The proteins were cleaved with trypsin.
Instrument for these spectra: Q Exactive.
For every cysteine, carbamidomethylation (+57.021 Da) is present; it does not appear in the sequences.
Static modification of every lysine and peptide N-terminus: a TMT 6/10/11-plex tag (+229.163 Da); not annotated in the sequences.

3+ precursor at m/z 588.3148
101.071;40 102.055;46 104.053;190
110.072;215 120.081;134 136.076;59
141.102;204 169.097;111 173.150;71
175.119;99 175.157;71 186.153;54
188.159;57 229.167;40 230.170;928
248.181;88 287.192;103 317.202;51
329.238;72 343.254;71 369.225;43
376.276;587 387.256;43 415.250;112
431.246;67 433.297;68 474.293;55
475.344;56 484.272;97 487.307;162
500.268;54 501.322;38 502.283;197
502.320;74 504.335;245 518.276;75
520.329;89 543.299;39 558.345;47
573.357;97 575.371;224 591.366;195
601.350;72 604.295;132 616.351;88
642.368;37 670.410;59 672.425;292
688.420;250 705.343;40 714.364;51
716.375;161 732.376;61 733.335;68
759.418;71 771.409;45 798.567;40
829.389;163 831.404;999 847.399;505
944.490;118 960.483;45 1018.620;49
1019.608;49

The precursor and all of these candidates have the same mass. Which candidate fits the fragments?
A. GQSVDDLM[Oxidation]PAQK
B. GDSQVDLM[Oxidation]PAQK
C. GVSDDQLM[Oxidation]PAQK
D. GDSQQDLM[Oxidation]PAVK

The peptide is GQSVDDLM[Oxidation]PAQK (A).

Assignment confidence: 0.98
Annotated peaks: 101.071 = imm Q; 104.053 = imm M; 141.102 = int(PA-28); 169.097 = int(PA); 230.170 = tag ion; 287.192 = b(1); 376.276 = y(1); 387.256 = a(2); 415.250 = b(2); 484.272 = b(3)-18; 487.307 = y(2)-17; 502.283 = b(3); 504.335 = y(2); 558.345 = y(3)-17; 573.357 = a(4); 575.371 = y(3); 601.350 = b(4); 672.425 = y(4); 716.375 = b(5); 831.404 = b(6); 944.490 = b(7)